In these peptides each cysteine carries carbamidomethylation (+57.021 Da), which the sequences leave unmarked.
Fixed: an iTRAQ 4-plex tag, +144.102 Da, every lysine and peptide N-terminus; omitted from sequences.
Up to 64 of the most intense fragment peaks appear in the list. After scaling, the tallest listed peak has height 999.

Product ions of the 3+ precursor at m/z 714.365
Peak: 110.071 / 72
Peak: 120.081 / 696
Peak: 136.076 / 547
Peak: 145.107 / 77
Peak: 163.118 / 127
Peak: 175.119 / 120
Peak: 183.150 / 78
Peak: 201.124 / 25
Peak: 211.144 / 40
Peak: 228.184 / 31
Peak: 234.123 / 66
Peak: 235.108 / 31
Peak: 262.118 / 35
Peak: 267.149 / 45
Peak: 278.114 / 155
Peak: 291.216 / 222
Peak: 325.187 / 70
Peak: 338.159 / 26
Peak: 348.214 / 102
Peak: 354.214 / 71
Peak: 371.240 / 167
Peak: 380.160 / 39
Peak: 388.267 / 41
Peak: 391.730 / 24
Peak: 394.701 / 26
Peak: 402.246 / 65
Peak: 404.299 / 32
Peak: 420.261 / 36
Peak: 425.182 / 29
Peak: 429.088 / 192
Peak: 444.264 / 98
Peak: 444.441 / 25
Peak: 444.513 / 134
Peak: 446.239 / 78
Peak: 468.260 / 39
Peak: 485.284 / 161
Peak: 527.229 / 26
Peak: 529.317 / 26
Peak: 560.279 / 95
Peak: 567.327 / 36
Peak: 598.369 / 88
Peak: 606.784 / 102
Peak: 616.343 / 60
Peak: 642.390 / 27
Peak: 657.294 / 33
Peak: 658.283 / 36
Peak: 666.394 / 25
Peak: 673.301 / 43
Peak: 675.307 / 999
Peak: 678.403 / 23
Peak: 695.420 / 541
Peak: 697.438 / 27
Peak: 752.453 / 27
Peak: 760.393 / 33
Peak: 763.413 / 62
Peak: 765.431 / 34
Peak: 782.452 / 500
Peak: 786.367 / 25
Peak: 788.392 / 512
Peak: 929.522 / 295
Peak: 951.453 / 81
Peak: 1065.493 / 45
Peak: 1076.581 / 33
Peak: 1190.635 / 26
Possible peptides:
  ATENDIYNFFSPLNPVR (99%)
PTMs: only the fixed ones; Chemical formula: C95[13C]3H145N24[15N]O29; Theoretical neutral mass: 2140.0711 Da; Explained intensity: 76%; Bonds covered: 13 of 16; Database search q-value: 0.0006
Assigned peaks:
- 175.119: y1
- 371.240: y3
- 485.284: y4
- 598.369: y5
- 695.420: y6
- 348.214: y6++
- 782.452: y7
- 391.730: y7++
- 929.522: y8
- 1076.581: y9
- 1190.635: y10
- 446.239: b3
- 560.279: b4
- 675.307: b5
- 788.392: b6
- 951.453: b7
- 1065.493: b8
- 354.214: y3-NH3
- 468.260: y4-NH3
- 765.431: y7-NH3
- 657.294: b5-H2O
- 658.283: b5-NH3
- 760.393: a6
- 183.150: int. PL-CO
- 211.144: int. PL
- 234.123: int. NF-CO
- 235.108: int. FS
- 262.118: int. NF
- 278.114: int. YN
- 325.187: int. PLN
- 425.182: int. YNF
- 120.081: imm F
- 136.076: imm Y

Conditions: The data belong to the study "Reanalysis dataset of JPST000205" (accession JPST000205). The biological source of the sample is Homo sapiens. Recorded for this sample: strain: HCT116; material: cells; health: colorectal cancer; itraq mix: metastatic clone (116, 117) vs non-metastatic parent clone (114, 115). For digestion, trypsin was used. The spectra were recorded on LTQ Orbitrap Velos.